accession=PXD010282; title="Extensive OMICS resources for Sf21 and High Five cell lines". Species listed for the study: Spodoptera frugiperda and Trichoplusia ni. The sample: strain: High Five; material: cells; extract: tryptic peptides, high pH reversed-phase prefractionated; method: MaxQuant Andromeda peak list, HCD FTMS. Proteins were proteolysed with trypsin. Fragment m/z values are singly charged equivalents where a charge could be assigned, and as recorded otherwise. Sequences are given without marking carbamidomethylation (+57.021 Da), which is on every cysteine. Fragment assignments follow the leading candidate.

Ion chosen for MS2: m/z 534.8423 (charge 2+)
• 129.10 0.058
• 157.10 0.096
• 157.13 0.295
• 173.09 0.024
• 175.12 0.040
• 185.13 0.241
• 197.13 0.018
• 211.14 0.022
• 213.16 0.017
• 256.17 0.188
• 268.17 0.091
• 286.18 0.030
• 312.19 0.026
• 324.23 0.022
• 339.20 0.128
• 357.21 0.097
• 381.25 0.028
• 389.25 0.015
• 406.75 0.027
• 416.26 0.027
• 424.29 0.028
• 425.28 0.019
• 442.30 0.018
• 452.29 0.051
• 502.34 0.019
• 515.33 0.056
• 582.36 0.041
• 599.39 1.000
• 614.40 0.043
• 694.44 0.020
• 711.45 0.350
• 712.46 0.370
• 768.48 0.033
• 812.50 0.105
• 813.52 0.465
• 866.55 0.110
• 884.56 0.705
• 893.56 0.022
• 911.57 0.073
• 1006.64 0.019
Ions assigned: 175.12 (y1 +R); 389.25 (y3 +LT); 502.34 (y4 +L); 599.39 (y5 +P); 813.52 (y7 +TL); 884.56 (y8 +A); 185.13 (b2 +AL); 256.17 (b3 +A); 357.21 (b4 +T); 582.36 (y5-17); 866.55 (y8-18); 339.20 (b4-18); 452.29 (b5-18); 157.13 (a2); 173.09 (internal AT); 211.14 (internal LP); 268.17 (internal LAT-18); 286.18 (internal LAT); 312.19 (internal TLP); 324.23 (internal LPL); 425.28 (internal TLPL)
Leading candidate: ALATLPLLTR - very high
PTMs: none
Monoisotopic mass: 1067.6703 Da
Precursor error: -0.2 ppm
Share of listed intensity explained: 72%
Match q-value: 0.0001
From protein: Uncharacterized protein LOC113493908 (LOC113493908, A0A7E5VHR1)
Protein's organism: Trichoplusia ni
Measured neutral mass: 1067.670 Da